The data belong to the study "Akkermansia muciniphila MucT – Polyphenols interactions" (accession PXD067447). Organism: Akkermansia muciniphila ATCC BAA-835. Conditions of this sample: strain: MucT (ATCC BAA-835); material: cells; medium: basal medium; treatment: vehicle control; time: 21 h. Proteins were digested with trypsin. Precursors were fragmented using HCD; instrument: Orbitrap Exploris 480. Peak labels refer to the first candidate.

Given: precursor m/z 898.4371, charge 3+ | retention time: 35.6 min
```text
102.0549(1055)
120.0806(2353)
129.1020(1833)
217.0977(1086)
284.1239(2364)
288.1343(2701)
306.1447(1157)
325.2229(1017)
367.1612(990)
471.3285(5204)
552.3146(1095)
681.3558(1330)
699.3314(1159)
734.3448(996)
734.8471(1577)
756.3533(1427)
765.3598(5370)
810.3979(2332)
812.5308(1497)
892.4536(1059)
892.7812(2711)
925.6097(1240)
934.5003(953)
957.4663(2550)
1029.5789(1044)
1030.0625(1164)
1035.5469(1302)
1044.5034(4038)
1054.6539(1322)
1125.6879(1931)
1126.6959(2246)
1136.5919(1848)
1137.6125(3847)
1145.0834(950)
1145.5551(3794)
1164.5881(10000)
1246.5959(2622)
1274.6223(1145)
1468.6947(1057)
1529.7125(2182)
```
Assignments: 552.3146 y4 | 681.3558 y5 | 810.3979 y6 | 957.4663 y7 | 1044.5034 y8 | 1145.5551 y9 | 1246.5959 y10 | 1529.7125 y13 | 765.3598 y13 2+ | 934.5003 b8 | 1035.5469 b9 | 1164.5881 b10 | 756.3533 y13-H2O 2+ | 1136.5919 a10 | 284.1239 int. EPG | 102.0549 immonium E | 120.0806 immonium F
Call: LLRFESTSTEPGETTSFEEYLTR [highly likely, 90%]
Molecular formula: C118H181N29O43; Monoisotopic mass: 2692.2868 Da; Mass error: +1.0 ppm; Bonds covered: 10 of 22; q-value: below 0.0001; Protein: Chaperone protein HtpG (htpG, B2UP42); Position in protein: 386-408; Species: Akkermansia muciniphila; Observed mass: 2692.289 Da
Likely interfering peptide: FSALSEAQGRDYAAVAELDIIPVKK (3+), giving 306.1447 b3 | 471.3285 y4 | 925.6097 y8 | 1054.6539 y9 | 1125.6879 y10